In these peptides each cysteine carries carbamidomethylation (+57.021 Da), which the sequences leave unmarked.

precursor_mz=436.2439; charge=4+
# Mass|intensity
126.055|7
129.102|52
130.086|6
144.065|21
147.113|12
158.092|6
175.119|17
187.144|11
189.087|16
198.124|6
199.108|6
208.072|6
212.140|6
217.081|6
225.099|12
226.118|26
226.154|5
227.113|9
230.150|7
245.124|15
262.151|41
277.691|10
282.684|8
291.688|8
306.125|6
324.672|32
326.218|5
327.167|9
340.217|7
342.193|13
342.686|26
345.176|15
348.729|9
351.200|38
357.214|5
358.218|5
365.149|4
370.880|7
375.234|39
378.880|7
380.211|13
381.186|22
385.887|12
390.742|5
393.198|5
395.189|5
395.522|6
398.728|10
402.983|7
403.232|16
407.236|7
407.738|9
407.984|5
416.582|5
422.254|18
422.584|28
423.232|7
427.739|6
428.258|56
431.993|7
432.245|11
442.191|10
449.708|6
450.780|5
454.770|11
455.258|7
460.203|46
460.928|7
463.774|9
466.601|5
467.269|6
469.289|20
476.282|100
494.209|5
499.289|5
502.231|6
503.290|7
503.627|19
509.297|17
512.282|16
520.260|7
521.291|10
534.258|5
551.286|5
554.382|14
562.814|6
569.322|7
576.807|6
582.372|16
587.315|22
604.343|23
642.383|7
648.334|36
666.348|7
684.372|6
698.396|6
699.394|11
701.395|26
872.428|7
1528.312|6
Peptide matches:
- DTKDSRPKLPQTLSR | secure
Chemical formula: C73H128N24O25 | Calculated mass: 1740.9482 Da | Precursor error: -1.0 ppm | Bond coverage: 10 of 14 | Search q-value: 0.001 | Protein: Anterior gradient protein 2 homolog (AGR2, O95994) | Residues: 32-46 | Organism: Homo sapiens | Stretches of unproven order: D1-T2, S5-K8
Ions assigned: 158.09 -> y1-NH3, 175.12 -> y1, 189.09 -> a2, 198.12 -> internal-PQ-CO, 212.14 -> internal-TK-H2O, 217.08 -> b2, 226.12 -> internal-PQ, 226.15 -> internal-PK, 230.15 -> internal-TK, 245.12 -> y2-NH3, 262.15 -> y2, 327.17 -> b3-H2O, 342.19 -> y6-H2O 2+, 342.69 -> y6-NH3 2+, 345.18 -> b3, 351.20 -> y6 2+, 375.23 -> y3, 380.21 -> b10 3+, 407.74 -> y7 2+, 428.26 -> y11 3+, 431.99 -> precursor-NH3 4+, 432.25 -> precursor-NH3 4+ isotope, 442.19 -> b4-H2O, 460.20 -> b4, 466.60 -> y12 3+, 469.29 -> internal-SRPK, 476.28 -> y4, 509.30 -> y13 3+, 512.28 -> b9-H2O 2+, 521.29 -> b9 2+, 587.32 -> y5-NH3, 604.34 -> y5, 684.37 -> b12 2+, 699.39 -> y12 2+, 701.40 -> y6

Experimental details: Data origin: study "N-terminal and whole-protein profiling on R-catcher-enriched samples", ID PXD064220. Derived from Homo sapiens. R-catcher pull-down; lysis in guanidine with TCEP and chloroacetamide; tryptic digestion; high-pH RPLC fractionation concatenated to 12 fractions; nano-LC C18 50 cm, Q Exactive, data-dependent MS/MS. Sample details: material: cell line lysate, R-catcher-enriched proteins; treatment: R-catcher pull-down (N-terminal arginylation binder); extract: whole-protein tryptic digest, high-pH RPLC fractionated; fraction: high-pH fraction 12. Digestion was done with trypsin. The instrument was Q Exactive, and the fragmentation method was HCD.